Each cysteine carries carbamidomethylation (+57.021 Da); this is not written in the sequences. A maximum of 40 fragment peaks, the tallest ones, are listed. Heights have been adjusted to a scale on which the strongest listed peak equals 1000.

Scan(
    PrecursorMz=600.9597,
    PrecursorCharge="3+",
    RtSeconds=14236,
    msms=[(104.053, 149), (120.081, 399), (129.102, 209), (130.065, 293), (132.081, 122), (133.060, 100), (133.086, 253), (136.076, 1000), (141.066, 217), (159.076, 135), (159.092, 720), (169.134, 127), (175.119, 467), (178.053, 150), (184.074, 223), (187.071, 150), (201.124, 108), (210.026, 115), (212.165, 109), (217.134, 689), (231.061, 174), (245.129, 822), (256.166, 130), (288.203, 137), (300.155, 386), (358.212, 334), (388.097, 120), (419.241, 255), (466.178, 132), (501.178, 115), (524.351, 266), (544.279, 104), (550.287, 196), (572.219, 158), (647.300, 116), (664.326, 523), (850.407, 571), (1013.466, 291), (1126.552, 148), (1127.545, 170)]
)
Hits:
1. ADLMPFLYWNMMLR: 0.99
Elemental formula: C84H125N19O19S3 | Theoretical neutral mass: 1799.8561 Da | Explained intensity: 69% | Backbone bonds with an ion: 10 of 13 | Source protein: Sulfide:quinone oxidoreductase, mitochondrial (SQOR, Q9Y6N5) | Residues: 419-432 | Observed mass: 1799.857 Da | Residues the ladder does not order: A1-D2, M4-F6
Fragment annotation: 175.119 [y1], 288.203 [y2], 419.241 [y3], 550.287 [y4], 664.326 [y5], 850.407 [y6], 1013.466 [y7], 1126.552 [y8], 187.071 [b2], 300.155 [b3], 647.300 [y5-NH3], 159.076 [a2], 217.134 [PF-CO internal], 245.129 [PF internal], 358.212 [PFL internal], 104.053 [imm. M], 120.081 [imm. F], 136.076 [imm. Y], 159.092 [imm. W]

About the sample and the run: The specimen is from Homo sapiens. Digestion protease: trypsin. Fragmented using HCD.